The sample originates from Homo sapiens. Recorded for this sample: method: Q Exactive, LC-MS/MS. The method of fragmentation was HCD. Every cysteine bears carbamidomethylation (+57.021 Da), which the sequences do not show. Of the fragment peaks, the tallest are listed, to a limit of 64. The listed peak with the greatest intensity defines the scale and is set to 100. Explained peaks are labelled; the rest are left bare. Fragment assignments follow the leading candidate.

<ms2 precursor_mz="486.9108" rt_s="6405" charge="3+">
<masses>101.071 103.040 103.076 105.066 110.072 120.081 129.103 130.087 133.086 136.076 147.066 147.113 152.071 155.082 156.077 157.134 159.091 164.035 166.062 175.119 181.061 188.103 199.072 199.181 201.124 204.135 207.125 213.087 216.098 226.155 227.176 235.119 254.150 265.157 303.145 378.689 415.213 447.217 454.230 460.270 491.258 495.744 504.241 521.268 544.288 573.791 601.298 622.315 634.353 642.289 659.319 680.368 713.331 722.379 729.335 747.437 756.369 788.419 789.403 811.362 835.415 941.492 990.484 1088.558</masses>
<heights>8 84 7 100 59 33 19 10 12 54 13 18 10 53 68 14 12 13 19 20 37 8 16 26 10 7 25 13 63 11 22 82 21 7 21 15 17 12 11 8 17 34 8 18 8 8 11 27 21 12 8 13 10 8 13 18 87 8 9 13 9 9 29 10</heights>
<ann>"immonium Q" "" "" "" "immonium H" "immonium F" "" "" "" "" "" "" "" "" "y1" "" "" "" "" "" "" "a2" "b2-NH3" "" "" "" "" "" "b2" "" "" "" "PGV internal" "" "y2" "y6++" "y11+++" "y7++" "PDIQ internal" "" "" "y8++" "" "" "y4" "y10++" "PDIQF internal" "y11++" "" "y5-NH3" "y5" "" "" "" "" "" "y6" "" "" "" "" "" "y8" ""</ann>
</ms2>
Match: SQPGVPHPDIQFH (99%)
Mods: none | Formula: C66H95N19O19 | Intensity explained: 39% | Species: Homo sapiens | Observed mass: 1457.711 Da